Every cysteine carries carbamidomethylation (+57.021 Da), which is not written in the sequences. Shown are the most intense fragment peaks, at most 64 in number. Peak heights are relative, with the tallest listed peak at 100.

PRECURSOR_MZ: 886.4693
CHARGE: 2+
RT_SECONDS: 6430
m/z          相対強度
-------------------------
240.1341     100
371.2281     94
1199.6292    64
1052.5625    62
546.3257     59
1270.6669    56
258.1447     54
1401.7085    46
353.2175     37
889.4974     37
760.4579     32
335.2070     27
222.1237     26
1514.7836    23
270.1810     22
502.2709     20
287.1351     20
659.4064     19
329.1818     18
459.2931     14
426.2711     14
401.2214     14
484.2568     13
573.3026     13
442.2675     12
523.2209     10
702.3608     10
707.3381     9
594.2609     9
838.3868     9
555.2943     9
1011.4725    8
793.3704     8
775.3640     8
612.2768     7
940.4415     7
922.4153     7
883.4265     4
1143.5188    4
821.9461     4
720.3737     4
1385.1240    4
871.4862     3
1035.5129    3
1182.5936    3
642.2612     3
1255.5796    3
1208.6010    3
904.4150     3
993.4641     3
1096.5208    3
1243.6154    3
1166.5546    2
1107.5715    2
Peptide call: EKLMAFYETISQAIK
Conf.: 99%
Modifications: none; Precursor mass error: +0.8 ppm; Explained intensity: 79%; Source protein: Apolipoprotein A-I (APOA1, B5XBH3); Residues: 247-261; Protein's organism: Salmo salar; Precursor neutral mass: 1770.924 Da; Order not shown by the fragments: Q12-K15
Fragment matches:
  459.2931 y4
  546.3257 y5
  659.4064 y6
  760.4579 y7
  889.4974 y8
  1052.5625 y9
  1199.6292 y10
  1270.6669 y11
  1401.7085 y12
  1514.7836 y13
  821.9461 y14++
  258.1447 b2
  371.2281 b3
  502.2709 b4
  573.3026 b5
  720.3737 b6
  442.2675 y4-NH3
  871.4862 y8-H2O
  1182.5936 y10-NH3
  240.1341 b2-H2O
  353.2175 b3-H2O
  484.2568 b4-H2O
  555.2943 b5-H2O
  702.3608 b6-H2O
  1208.6010 b10-H2O
  287.1351 SQA internal
  329.1818 ISQ internal

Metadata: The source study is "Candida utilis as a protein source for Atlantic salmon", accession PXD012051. The material is from Salmo salar. The sample: material: blood plasma. Digest: trypsin. The experiment used Q Exactive as its mass spectrometer.